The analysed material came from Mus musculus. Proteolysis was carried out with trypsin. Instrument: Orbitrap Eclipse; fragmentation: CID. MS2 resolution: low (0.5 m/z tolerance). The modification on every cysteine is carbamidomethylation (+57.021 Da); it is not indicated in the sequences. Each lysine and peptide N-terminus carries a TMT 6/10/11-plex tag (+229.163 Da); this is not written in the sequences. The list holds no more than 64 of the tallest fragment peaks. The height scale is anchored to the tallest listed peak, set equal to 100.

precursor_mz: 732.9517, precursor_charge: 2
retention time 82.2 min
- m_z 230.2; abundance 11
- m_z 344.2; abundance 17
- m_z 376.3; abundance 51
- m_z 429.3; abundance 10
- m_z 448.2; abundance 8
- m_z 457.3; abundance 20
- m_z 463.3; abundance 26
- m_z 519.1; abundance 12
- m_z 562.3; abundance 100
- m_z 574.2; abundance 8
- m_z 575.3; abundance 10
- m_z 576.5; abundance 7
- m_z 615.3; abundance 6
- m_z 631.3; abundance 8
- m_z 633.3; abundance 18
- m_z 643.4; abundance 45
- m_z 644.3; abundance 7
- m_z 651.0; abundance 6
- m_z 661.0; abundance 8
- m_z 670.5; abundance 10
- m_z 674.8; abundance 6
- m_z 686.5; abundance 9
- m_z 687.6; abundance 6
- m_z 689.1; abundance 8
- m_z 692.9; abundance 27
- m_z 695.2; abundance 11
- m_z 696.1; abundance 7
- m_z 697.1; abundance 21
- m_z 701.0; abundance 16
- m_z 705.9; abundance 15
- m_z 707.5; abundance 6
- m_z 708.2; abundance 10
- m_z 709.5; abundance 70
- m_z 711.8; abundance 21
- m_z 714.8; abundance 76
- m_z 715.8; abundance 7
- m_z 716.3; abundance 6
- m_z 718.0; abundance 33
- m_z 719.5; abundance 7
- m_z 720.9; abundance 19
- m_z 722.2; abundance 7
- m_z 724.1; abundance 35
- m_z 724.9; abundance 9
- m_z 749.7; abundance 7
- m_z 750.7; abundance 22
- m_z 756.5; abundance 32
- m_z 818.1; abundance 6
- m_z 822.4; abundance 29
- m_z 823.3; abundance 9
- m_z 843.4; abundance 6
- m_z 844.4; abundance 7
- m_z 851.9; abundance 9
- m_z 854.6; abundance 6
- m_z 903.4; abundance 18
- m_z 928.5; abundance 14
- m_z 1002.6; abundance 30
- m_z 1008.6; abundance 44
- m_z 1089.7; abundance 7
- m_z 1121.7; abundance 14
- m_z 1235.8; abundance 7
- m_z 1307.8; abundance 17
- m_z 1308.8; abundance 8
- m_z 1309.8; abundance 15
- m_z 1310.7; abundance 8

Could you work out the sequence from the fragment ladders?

The 2+ precursor ion, m/z 732.9517, has neutral mass 1463.889 Da.

Here is the y series, read from the C-terminus and starting from water plus a proton (19.018):
y1 376.3: +357.3 = K(+229.16)
y2 463.3: +87.0 = S
y3 562.3: +99.0 = V
y4 709.5: +147.2 = F
y5 822.4: +112.9 = L/I
y6 1008.6: +186.2 = W
y7 1121.7: +113.1 = L/I
Gap from the last y ion to MH+: 343.2 = N with the terminal +229.16

Reading from the N-terminal end, the b series starts at a proton (1.007):
b1 344.2: +343.2 = N with the terminal +229.16
b2 457.3: +113.1 = L/I
b3 643.4: +186.1 = W
b4 756.5: +113.1 = L/I
b5 903.4: +146.9 = F
b6 1002.6: +99.2 = V
b7 1089.7: +87.1 = S
End of the b ladder to MH+ - H2O: 357.2 = K(+229.16)

The match is the peptide NLWIFVSK. Its calculated mass is 1463.891 Da. The steps do not tell L from I, so the letters chosen there are not shown by the ladders.

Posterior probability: 0.99
Interpreted peaks:
344.2 → b1
376.3 → y1
429.3 → a2
457.3 → b2
463.3 → y2
562.3 → y3
615.3 → a3
643.4 → b3
644.3 → b3 13C
709.5 → y4
724.1 → parent-H2O++
756.5 → b4
822.4 → y5
823.3 → y5 13C
903.4 → b5
1002.6 → b6
1008.6 → y6
1089.7 → b7
1121.7 → y7